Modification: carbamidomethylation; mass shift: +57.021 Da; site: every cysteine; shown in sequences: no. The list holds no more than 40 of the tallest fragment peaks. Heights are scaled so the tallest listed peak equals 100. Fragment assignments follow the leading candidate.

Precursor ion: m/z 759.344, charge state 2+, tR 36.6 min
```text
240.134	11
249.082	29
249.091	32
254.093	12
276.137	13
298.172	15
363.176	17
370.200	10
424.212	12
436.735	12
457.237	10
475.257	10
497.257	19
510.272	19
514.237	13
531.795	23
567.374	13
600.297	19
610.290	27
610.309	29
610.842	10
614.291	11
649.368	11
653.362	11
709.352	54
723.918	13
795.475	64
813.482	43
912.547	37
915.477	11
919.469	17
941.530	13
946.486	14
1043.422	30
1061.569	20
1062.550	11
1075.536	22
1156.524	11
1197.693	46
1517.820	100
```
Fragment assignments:
y6 610.309
y10 1043.422
y11 1156.524
b2 249.091
b4 475.257
Candidates, best first: {"TM(+15.99)LLCTGDMGFGAK": "90%"}
PTMs: oxidation on M2; Molecular formula: C63H104N16O21S3; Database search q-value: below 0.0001; Protein's organism: Caulobacter vibrioides; Precursor neutral mass: 1516.673 Da; Residues the ladder does not order: T1-M2, C5-D8, M9-K14

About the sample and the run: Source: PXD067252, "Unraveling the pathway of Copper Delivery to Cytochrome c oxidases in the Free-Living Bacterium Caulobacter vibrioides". This one is from Caulobacter vibrioides NA1000. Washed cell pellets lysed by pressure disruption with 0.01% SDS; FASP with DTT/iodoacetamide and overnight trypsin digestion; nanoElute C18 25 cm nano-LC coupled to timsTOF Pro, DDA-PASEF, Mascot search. Sample details: strain: NA1000; material: whole cells. The protein sample was treated with trypsin for digestion. Data were collected on timsTOF Pro.